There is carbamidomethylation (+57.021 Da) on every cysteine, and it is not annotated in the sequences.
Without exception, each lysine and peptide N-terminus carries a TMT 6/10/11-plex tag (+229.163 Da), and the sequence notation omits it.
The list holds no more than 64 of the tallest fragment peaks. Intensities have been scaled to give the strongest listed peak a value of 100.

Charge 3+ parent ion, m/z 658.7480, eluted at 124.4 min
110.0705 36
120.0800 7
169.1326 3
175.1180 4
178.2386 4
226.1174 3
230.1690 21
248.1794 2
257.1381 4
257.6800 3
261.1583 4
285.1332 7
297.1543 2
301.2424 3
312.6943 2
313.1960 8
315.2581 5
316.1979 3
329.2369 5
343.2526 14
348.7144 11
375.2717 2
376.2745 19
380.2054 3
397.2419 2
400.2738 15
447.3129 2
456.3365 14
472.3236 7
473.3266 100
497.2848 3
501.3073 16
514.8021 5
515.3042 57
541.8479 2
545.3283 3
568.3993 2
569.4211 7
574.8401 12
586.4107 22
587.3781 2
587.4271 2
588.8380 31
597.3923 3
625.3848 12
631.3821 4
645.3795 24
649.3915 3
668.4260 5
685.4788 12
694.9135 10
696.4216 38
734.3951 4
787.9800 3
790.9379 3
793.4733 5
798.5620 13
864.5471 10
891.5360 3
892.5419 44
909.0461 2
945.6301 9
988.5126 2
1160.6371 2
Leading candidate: VAPQAPVHFLVIPK (prob. 99%)
Modifications: only the fixed ones
Elemental formula: C90[13C]8H158N20[15N]2O20
Monoisotopic mass: 1973.2232 Da
Error: -0.5 ppm
Taxon: Felis catus
Observed mass: 1973.222 Da
Termini: one end was not made by the enzyme
Residues whose order the peaks leave open: P3-Q4
Labelled peaks: 110.07 immonium H; 120.08 immonium F; 226.12 internal PQ; 230.17 cleaved tag; 257.14 internal HF-CO; 261.16 internal FL; 285.13 internal HF; 297.15 internal APQ; 301.24 a1; 329.24 b1; 376.27 y1; 400.27 b2; 473.33 y2; 497.28 internal VHFL; 515.30 b8(2+); 541.85 y7(2+); 568.40 y3-H2O; 586.41 y3; 588.84 b9(2+); 597.39 a4; 625.38 b4; 645.38 b10(2+); 668.43 a5; 685.48 y4; 694.91 b11(2+); 696.42 b5; 787.98 y12(2+); 793.47 b6; 798.56 y5; 864.55 a7; 892.54 b7; 945.63 y6

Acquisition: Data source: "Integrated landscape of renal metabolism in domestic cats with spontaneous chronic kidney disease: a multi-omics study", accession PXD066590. Species sampled: Felis catus. Recorded for this sample: material: kidney cortex. Peptides were produced with trypsin as the protease. Instrument = Orbitrap Fusion Lumos.